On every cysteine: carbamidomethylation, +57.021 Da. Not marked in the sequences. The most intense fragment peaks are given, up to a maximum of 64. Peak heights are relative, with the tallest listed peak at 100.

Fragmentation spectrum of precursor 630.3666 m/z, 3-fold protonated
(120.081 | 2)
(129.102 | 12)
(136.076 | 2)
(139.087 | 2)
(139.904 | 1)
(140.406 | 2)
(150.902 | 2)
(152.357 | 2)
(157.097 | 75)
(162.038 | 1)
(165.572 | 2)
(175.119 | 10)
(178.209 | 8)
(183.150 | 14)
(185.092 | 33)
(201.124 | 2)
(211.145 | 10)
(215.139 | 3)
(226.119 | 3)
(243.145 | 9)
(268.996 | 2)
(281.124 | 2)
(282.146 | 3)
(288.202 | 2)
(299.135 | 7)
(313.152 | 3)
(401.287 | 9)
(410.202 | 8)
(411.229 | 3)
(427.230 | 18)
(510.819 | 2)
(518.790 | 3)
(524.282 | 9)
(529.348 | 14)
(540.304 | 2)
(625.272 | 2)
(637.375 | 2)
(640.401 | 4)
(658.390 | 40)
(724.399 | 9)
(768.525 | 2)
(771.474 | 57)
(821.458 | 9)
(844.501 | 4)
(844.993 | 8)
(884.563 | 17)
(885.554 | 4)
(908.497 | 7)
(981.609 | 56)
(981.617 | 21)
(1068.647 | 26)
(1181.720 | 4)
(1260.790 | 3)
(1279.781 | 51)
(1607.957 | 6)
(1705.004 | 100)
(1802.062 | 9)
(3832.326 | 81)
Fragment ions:
ion	m/z
y1	175.119
y2	288.202
y3	401.287
y4	529.348
y5	658.390
y6	771.474
y7	884.563
y8	981.609
y9	1068.647
y10	1181.720
y14	1607.957
y15	1705.004
y16	1802.062
b2	185.092
b3	282.146
b8	821.458
b8++	411.229
b9	908.497
y15-NH3++	844.501
a2	157.097
int PL-CO	183.150
int LS	201.124
int PL	211.145
int NK	243.145
int PSN-H2O	281.124
int PSN	299.135
int PSNK	427.230
int PPSNK	524.282
Top hit: SPPSNKPLSPLLEQILR
Match confidence: firm, 99%
Molecular formula: C85H145N23O25; Error: -0.1 ppm; Share of listed intensity explained: 69%; Bonds covered: 13 of 16; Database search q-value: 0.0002; Protein match: GAS2-like protein pickled eggs (LOC113494588, A0A7E5VKK4); Protein positions: 664-680; Species: Trichoplusia ni; Measured neutral mass: 1888.078 Da; Order not shown by the fragments: S4-P7

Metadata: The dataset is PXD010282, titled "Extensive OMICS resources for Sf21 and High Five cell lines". Organisms in this study: Spodoptera frugiperda and Trichoplusia ni. Conditions of this sample: strain: High Five; material: cells; extract: tryptic peptides, high pH reversed-phase prefractionated; method: MaxQuant Andromeda peak list, HCD FTMS. The proteins were cleaved with trypsin. Note that fragments of known charge are reported as if singly charged.